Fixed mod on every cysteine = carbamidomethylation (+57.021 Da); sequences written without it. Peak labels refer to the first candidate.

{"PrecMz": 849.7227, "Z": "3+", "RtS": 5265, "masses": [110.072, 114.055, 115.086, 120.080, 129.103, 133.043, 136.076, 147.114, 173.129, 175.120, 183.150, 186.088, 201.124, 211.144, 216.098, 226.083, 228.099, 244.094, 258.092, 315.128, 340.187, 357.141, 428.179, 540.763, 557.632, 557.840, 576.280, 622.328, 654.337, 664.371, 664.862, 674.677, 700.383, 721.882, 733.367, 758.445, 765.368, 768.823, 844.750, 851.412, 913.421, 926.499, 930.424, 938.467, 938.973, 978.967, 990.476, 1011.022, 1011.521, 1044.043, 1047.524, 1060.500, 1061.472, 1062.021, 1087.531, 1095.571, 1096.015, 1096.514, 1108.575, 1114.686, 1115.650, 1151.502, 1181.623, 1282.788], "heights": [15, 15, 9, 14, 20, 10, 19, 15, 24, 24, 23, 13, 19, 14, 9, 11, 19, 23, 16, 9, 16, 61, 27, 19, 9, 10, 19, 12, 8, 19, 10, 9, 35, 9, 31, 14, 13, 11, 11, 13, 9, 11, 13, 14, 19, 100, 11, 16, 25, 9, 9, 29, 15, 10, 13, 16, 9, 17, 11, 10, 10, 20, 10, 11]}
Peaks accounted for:
- 175.12: y1 +R
- 622.33: y6
- 664.37: y12 2+
- 721.88: y13 2+ +D
- 978.97: y17 2+
- 1060.50: y18 2+ +Y
- 1096.02: y19 2+ +A
- 114.06: b1 +[Acetyl]-A
- 228.10: b2 +N
- 357.14: b3 +E
- 428.18: b4 +A
- 733.37: y7-H2O
- 110.07: imm H
- 133.04: imm C(cam)
- 136.08: imm Y
- 1096.51: y19 2+ isotope
Ranked matches:
* [Acetyl]-ANEAYPCPCDIGHRLEYGGLGR 90%
Calculated monoisotopic mass: 2546.1431 Da; Precursor error: +1.3 ppm; Matched intensity: 38%; Cleavages seen: 9 of 21; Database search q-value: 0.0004; Source protein: Carboxymethylenebutenolidase homolog (CMBL, Q96DG6); Taxon: Homo sapiens; Order not fixed by the main ion series: P6-C9, I11-E16, Y17-G21

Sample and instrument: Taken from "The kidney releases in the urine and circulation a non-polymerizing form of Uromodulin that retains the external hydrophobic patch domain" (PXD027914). The specimen is from Homo sapiens. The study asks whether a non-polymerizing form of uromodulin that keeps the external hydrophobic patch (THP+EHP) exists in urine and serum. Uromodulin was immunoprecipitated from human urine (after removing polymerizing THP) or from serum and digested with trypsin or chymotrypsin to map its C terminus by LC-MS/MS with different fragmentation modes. Recorded for this sample: material: urine; method: Orbitrap Exploris 480, FAIMS 3 compensation voltages, 180 min gradient. Digested with trypsin. The experiment used HCD for fragmentation.